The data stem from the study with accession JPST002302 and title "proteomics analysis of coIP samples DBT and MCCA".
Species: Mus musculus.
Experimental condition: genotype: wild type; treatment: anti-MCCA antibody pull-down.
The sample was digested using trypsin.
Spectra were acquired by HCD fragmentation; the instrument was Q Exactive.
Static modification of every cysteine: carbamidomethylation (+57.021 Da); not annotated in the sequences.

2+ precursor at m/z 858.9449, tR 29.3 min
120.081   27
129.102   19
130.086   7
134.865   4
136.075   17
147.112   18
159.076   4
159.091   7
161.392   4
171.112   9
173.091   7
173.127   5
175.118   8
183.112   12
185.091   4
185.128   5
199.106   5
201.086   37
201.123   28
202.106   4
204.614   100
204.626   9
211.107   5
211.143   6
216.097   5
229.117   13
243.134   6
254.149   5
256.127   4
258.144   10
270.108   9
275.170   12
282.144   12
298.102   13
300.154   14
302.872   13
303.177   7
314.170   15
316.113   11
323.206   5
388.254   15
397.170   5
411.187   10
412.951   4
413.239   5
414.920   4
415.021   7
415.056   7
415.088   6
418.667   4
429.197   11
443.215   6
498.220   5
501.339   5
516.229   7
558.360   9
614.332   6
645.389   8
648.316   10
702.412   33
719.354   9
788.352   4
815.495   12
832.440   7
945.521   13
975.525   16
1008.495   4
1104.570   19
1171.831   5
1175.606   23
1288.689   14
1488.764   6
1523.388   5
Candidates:
* EVAELAECIGSGLIQK (firm)
PTMs: only the fixed ones
Chemical formula: C73H125N19O26S
Calculated mass: 1715.8764 Da
Matched intensity: 43%
Bonds covered: 14 of 15
Protein match: Long-chain-fatty-acid--CoA ligase 1 (Acsl1, P41216)
Neutral mass: 1715.875 Da
Order taken from the database: E1-V2
Fragment annotation:
147.112 y1
275.170 y2
388.254 y3
501.339 y4
558.360 y5
645.389 y6
702.412 y7
815.495 y8
975.525 y9
1104.570 y10
1175.606 y11
1288.689 y12
1488.764 y14
229.117 b2
300.154 b3
429.197 b4
129.102 y1-H2O
130.086 y1-NH3
258.144 y2-NH3
211.107 b2-H2O
282.144 b3-H2O
411.187 b4-H2O
201.123 a2
314.170 AEL internal
413.239 VAEL internal
443.215 ELAE internal